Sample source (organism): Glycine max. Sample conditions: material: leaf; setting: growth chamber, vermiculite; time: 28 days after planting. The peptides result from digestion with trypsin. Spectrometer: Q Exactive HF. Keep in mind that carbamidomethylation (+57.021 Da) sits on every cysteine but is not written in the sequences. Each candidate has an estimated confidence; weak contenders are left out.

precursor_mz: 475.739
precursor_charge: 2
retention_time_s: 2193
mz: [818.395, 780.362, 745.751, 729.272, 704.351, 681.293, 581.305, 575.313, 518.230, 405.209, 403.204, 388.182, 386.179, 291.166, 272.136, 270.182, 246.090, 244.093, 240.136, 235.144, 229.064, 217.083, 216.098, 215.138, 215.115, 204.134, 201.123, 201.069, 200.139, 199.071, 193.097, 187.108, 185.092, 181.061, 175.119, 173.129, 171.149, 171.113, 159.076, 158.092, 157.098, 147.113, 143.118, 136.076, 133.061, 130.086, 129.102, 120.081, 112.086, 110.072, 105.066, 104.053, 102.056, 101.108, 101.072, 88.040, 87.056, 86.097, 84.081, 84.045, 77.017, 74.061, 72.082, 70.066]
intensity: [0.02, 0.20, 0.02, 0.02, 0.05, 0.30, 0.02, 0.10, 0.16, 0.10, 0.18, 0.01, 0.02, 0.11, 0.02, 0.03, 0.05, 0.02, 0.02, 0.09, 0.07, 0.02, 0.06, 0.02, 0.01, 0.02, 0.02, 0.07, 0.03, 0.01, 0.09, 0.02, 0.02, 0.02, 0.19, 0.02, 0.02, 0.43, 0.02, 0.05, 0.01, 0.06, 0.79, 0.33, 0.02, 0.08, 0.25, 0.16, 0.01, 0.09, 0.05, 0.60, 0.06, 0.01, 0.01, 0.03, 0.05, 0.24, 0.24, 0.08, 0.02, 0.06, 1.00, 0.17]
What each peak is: immonium V (72.082), immonium N (87.056), immonium D (88.040), immonium R-NH3 (112.086), immonium Y (136.076), a2 (143.118), y1-NH3 (158.092), b2 (171.113), y1 (175.119), b3 (270.182), y2-NH3 (272.136), y3-NH3 (386.179), y3 (403.204), y4 (518.230), y5 (681.293), y6 (780.362)
Putative peptide: AVVYDNNR (near certain, 99%)
Modifications: none
Share of listed intensity explained: 53%
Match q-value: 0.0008
Order not fixed by the main ion series: A1-V2
Looks chimeric with: MNEGLNSGK (2+), giving y1 (147.113), y2 (204.134), b2 (246.090), y3 (291.166), y4 (405.209), y6 (575.313), y7 (704.351), y8 (818.395)